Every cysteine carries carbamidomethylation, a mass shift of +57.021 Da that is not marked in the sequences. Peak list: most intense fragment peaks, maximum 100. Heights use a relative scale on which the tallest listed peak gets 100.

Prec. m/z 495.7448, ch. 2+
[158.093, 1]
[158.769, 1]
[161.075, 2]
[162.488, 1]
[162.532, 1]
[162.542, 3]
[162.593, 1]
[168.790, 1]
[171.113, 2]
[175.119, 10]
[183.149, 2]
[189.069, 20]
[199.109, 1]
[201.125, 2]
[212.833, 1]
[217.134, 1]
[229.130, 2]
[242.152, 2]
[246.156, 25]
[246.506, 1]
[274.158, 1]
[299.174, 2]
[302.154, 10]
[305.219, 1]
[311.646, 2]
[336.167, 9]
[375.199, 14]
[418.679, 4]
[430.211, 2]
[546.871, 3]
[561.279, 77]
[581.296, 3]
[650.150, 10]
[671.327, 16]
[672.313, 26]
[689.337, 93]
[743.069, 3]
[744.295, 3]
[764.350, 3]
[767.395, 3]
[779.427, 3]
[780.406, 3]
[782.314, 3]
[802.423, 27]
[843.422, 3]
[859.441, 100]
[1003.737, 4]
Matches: {"MGIQWEAR": "99%"}
Molecular formula: C43H67N13O12S | Precursor mass error: -0.2 ppm | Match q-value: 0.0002 | Measured neutral mass: 989.475 Da | Order not fixed by the main ion series: none
Ion assignments:
  175.12 y_1
  246.16 y_2
  375.20 y_3
  561.28 y_4
  689.34 y_5
  802.42 y_6
  859.44 y_7
  189.07 b_2
  302.15 b_3
  430.21 b_4
  158.09 y_1-NH3
  229.13 y_2-NH3
  671.33 y_5-H2O
  672.31 y_5-NH3
  336.17 y_5-H2O^2
  161.08 a_2
  274.16 a_3
  171.11 internal-GI
  242.15 internal-IQ
  299.17 internal-GIQ

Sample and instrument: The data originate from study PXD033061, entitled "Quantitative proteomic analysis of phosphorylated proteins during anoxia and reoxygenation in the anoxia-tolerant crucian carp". Species: Carassius carassius. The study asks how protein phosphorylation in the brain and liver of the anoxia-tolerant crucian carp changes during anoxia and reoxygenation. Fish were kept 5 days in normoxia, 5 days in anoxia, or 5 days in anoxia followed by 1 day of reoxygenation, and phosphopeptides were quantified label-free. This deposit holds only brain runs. Sample details: material: brain; extract: phosphopeptides (TiO2 enrichment). The protein sample was treated with trypsin for digestion. Mass spectrometer used: Q Exactive.